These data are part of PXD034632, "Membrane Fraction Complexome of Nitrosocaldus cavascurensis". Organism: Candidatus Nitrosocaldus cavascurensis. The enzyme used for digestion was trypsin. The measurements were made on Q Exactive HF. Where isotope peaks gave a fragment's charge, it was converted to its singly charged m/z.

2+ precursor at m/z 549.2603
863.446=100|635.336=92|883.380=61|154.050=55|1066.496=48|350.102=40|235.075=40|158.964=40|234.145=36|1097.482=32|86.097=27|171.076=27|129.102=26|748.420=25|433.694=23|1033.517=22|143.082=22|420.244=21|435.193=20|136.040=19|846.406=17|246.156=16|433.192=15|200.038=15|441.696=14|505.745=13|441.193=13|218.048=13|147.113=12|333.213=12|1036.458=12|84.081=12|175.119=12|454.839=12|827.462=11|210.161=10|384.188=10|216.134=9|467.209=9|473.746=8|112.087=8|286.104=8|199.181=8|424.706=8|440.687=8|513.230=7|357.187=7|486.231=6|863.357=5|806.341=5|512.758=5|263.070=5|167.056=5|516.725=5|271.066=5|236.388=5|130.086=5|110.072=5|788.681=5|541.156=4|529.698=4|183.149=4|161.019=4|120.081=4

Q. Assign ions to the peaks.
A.
y8	863.446
y6	635.336
b3	350.102
b2	235.075
y2	234.145
imm. L/I	86.097
b2-CH4SO	171.076
y1-H2O	129.102
y7	748.420
y4	420.244
y9(2+)	505.745
y1	147.113
y3	333.213
imm. K-NH3	84.081
y2-H2O	216.134
y9-CH4SO(2+)	473.746
b3-CH4SO	286.104
y1-NH3	130.086

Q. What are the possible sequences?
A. SM(ox)DISQSVSK - near certain, 99%

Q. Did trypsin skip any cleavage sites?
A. Count: 0.

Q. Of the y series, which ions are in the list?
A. y1, y2, y3, y4, y6, y7, y8 and y9.

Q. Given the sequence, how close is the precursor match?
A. The calculated value is m/z 549.2608, and the resulting error is -0.9 ppm.

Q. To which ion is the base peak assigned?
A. At m/z 863.446: y8, corresponding to the last 8 residues (DISQSVSK), charge 1+.